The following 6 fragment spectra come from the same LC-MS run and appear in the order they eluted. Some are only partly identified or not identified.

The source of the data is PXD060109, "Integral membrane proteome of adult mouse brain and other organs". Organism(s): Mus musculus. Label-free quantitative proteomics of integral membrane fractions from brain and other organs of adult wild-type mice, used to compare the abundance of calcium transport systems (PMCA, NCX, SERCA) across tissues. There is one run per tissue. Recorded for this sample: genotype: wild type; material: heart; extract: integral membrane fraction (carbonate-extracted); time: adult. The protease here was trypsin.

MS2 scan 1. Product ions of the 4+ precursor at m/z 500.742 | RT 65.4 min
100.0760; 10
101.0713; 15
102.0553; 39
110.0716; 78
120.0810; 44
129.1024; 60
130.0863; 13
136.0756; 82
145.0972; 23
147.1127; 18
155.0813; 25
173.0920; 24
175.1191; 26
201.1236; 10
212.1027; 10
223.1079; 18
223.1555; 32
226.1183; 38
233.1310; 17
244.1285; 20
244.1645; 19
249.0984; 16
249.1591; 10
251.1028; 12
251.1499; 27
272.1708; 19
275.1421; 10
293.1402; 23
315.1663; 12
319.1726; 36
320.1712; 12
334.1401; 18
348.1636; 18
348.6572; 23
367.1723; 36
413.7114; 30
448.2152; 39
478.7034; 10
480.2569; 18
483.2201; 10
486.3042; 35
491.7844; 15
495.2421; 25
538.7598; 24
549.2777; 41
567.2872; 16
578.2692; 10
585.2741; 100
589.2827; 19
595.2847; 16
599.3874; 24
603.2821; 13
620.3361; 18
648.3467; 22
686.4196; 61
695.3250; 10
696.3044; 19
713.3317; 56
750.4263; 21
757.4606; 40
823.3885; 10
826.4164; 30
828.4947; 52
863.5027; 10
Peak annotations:
y1 175.1191
y3 319.1726
y4 448.2152
y5 585.2741
y5++ 293.1402
y6 713.3317
y7 826.4164
y7++ 413.7114
y8++ 495.2421
y9++ 538.7598
y10++ 603.2821
b3 367.1723
b4 480.2569
b5 567.2872
y6-H2O 695.3250
y6-NH3 696.3044
y6-H2O++ 348.1636
y6-NH3++ 348.6572
b2-H2O 212.1027
b5-H2O 549.2777
b5-H2O++ 275.1421
b6-H2O 648.3467
internal-LS 201.1236
internal-SY-CO 223.1079
internal-HL-CO 223.1555
internal-SY 251.1028
internal-HL 251.1499
imm Q 101.0713
imm E 102.0553
imm H 110.0716
imm Y 136.0756
Best match: TQHLSVET(fo)SYLQHESGR (confidence 0.65); or TQHLSVETS(fo)YLQHESGR (confidence 0.05)
The doubt is over which residue is modified.

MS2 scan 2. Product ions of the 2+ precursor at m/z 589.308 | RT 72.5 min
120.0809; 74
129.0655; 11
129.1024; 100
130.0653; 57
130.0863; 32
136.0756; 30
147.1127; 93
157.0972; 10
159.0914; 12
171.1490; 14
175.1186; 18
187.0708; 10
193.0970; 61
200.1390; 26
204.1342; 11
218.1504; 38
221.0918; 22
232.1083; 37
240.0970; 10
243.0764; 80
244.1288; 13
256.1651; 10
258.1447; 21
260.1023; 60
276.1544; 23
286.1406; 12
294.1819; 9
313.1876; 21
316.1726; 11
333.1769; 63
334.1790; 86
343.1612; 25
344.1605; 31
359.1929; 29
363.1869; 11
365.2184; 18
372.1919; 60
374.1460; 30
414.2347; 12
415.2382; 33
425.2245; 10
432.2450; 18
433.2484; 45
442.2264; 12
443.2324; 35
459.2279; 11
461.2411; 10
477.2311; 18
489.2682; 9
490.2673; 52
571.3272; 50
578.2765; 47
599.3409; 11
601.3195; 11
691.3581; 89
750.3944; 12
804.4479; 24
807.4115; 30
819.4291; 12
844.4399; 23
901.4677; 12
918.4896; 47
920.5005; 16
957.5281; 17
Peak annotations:
y1 147.1127
y3 359.1929
y5 601.3195
y7 844.4399
y8 957.5281
b2 221.0918
b3 334.1790
b7 819.4291
y1-H2O 129.1024
y1-NH3 130.0863
y2-H2O 244.1288
a2 193.0970
imm Y 136.0756
Best match: GYLDKLEPS(fo)K (confidence 0.90)
Modified residues: formylation on S9
Chemical formula: C53H84N12O18
Share of listed intensity explained: 27%
Residues the ladder does not order: G1-Y2, D4-K5, L6-E7, P8-S9

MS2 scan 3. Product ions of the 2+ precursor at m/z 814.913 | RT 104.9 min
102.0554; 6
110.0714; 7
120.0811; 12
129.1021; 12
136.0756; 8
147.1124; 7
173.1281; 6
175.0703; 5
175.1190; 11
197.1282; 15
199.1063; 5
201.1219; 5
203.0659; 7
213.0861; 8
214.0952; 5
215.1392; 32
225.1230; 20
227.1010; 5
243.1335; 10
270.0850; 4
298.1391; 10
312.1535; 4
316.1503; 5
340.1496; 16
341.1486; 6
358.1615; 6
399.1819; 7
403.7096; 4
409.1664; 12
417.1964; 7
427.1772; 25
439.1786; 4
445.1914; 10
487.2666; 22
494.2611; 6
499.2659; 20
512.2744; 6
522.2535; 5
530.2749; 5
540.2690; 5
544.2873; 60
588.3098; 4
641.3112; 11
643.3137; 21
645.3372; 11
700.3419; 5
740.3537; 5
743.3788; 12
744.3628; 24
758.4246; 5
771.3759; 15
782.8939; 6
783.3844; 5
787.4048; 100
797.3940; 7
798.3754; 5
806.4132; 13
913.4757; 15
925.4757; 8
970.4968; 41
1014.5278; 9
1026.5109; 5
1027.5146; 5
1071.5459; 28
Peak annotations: none made
Best match: unassigned

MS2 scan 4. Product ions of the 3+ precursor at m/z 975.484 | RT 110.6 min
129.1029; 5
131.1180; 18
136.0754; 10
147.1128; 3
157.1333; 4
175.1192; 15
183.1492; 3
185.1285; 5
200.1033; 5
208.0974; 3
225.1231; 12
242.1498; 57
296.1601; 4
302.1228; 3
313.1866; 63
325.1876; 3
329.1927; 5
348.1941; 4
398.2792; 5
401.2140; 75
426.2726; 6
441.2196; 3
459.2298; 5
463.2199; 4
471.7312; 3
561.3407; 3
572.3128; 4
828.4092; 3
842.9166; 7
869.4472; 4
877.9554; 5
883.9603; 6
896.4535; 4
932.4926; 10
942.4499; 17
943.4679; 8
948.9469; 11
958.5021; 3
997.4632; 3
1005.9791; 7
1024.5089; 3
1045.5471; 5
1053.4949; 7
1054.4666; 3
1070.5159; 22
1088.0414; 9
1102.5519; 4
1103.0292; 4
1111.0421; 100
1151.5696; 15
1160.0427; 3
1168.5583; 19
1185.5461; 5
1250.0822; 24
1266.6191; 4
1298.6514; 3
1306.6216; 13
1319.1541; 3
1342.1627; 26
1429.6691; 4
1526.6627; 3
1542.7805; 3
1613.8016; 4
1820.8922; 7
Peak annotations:
y1 175.1192
y3 401.2140
y8 942.4499
y8++ 471.7312
y9 1070.5159
y10 1185.5461
y14++ 842.9166
y16++ 948.9469
y17++ 1005.9791
y19++ 1111.0421
y20++ 1168.5583
y21++ 1250.0822
y22++ 1306.6216
y23++ 1342.1627
b2 242.1498
b3 313.1866
b4 426.2726
y8-NH3++ 463.2199
y9-NH3 1053.4949
y17-NH3++ 997.4632
y20-NH3++ 1160.0427
b2-NH3 225.1231
b3-NH3 296.1601
b5-NH3 572.3128
a4 398.2792
internal-AL-CO 157.1333
internal-AL 185.1285
internal-QA 200.1033
internal-PIN 325.1876
internal-ALY 348.1941
imm Y 136.0754
Best match: LQALYDPINPDRETLDQPS(fo)LTDPER (confidence 0.45); or LQALYDPINPDRETLDQPSLT(fo)DPER (confidence 0.25); or IQALYDPINPDRETLDQPS(fo)LTDPER (confidence 0.20)

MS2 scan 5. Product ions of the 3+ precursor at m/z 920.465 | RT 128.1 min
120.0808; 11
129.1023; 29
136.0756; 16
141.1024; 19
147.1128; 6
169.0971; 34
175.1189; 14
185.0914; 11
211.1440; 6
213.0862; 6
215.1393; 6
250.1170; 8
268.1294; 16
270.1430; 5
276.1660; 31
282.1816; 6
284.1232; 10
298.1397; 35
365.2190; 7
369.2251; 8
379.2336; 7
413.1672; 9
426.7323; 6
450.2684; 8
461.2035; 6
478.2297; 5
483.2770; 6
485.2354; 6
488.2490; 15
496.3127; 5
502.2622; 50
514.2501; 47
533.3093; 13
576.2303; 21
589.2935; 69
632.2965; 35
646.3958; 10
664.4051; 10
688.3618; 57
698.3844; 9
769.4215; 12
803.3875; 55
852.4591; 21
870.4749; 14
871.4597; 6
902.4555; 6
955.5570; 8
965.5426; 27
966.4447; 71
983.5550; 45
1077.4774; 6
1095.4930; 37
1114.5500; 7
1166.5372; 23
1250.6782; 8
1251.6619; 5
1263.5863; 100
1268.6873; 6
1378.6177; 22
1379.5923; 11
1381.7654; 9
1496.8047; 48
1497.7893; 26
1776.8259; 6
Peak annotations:
y1 175.1189
y2 276.1660
y4 502.2622
y5 589.2935
y6 688.3618
y7 803.3875
y8 966.4447
y9 1095.4930
y10 1166.5372
y11 1263.5863
y11++ 632.2965
y12 1378.6177
y16 1776.8259
b4 488.2490
b6 698.3844
b7 769.4215
b8 870.4749
b9 983.5550
b12 1268.6873
b13 1381.7654
b14 1496.8047
y4-NH3 485.2354
y9-H2O 1077.4774
b8-H2O 852.4591
b8-H2O++ 426.7323
b9-H2O 965.5426
b9-H2O++ 483.2770
b12-H2O 1250.6782
b12-NH3 1251.6619
a9 955.5570
internal-PA-CO 141.1024
internal-PA 169.0971
internal-PS 185.0914
internal-PL 211.1440
internal-DP 213.0862
internal-TL 215.1393
internal-APL 282.1816
internal-DPA 284.1232
internal-PAE 298.1397
internal-PAPL 379.2336
internal-DPAE 413.1672
internal-PAPLA 450.2684
internal-PAEY 461.2035
internal-PLATL 496.3127
internal-PSTLD 514.2501
internal-PAEYD 576.2303
imm Y 136.0756
Best match: (fo)-YKPAPLATLPSTLDPAEYDVSPETR (confidence 0.65)

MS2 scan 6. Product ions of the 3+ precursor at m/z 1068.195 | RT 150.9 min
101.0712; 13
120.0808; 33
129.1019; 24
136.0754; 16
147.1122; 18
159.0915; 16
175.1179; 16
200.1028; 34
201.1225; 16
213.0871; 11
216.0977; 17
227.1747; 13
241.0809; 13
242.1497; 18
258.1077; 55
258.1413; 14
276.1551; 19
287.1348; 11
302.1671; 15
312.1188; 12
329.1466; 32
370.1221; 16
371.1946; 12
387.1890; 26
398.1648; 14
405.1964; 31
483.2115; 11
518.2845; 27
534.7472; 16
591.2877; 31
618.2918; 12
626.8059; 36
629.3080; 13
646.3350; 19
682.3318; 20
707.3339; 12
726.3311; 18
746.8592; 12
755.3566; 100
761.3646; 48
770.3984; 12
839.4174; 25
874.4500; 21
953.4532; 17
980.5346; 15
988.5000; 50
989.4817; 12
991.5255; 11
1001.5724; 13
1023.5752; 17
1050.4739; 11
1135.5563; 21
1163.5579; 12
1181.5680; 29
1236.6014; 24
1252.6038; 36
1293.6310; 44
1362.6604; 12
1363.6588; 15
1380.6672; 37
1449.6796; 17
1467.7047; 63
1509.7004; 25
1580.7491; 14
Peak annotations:
y1 147.1122
y2 276.1551
y3 405.1964
y4 518.2845
y5 646.3350
y6 761.3646
y7 874.4500
y8 988.5000
y9 1135.5563
y10 1236.6014
y11 1293.6310
y13 1467.7047
y14 1580.7491
b3 370.1221
b4 483.2115
b6 726.3311
b7 839.4174
b8 953.4532
b9++ 534.7472
b10 1181.5680
b10++ 591.2877
b11 1252.6038
b11++ 626.8059
b12 1380.6672
b13 1509.7004
b13++ 755.3566
y1-H2O 129.1019
y2-H2O 258.1413
y3-H2O 387.1890
y5-NH3 629.3080
y13-H2O 1449.6796
b9-H2O 1050.4739
b10-H2O 1163.5579
b11-NH3++ 618.2918
b12-H2O 1362.6604
b12-NH3 1363.6588
b12-NH3++ 682.3318
internal-AQ 200.1028
internal-IS 201.1225
internal-DP 213.0871
internal-LI 227.1747
internal-QI 242.1497
internal-QE 258.1077
internal-AQE 329.1466
internal-QEL 371.1946
imm Q 101.0712
imm F 120.0808
Best match: (fo)-EDPLKDLNDLAQELISSGTFNIDQIEEK (confidence 0.85)
Modified residues: formylation on the N-terminus
Chemical formula: C138H220N34O53
Share of listed intensity explained: 84%
Residues the ladder does not order: E1-P3, K5-D6